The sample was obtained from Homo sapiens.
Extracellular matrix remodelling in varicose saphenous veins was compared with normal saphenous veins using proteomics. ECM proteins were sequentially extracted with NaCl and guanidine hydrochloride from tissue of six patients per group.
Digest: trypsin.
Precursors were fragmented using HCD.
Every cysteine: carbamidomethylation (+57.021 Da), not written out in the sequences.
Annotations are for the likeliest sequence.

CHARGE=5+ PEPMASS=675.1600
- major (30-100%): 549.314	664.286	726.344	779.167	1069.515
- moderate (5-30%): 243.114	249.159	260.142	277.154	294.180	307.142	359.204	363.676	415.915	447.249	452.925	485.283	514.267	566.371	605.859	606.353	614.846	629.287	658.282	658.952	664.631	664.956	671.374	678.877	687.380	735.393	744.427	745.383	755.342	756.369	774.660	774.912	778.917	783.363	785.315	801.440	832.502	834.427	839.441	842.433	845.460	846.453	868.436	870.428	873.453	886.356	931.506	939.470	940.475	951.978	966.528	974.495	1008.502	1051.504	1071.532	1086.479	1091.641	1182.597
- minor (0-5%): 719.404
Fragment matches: 294.180 y2 +FK; 514.267 y4 +GY; 629.287 y5 +N[Deamidated]; 726.344 y6 +P; 363.676 y6^2; 839.441 y7 +I; 940.475 y8 +T; 1069.515 y9 +E; 1182.597 y10 +I; 951.978 y16^2; 1008.502 y17^2 +L; 260.142 b2 +KM; 1091.641 b10; 614.846 b11^2 +H; 678.877 b12^2 +Q; 452.925 b12^3; 277.154 y2-NH3; 1051.504 y9-H2O; 243.114 b2-NH3; 605.859 b11-H2O^2
Peptide matches: {"KMPPRVPTAIHQLYLDSNKIETIPN[Deamidated]GYFK": 0.90}
Chemical formula: C155H243N39O43S | Theoretical neutral mass: 3370.7748 Da | Mass error: -3.3 ppm | Protein match: Prolargin (PRELP, P51888) | Protein's organism: Homo sapiens | Precursor neutral mass: 3370.764 Da | Stretches of unproven order: K1-M2, P3-I10, Y14-K19, G26-Y27, F28-K29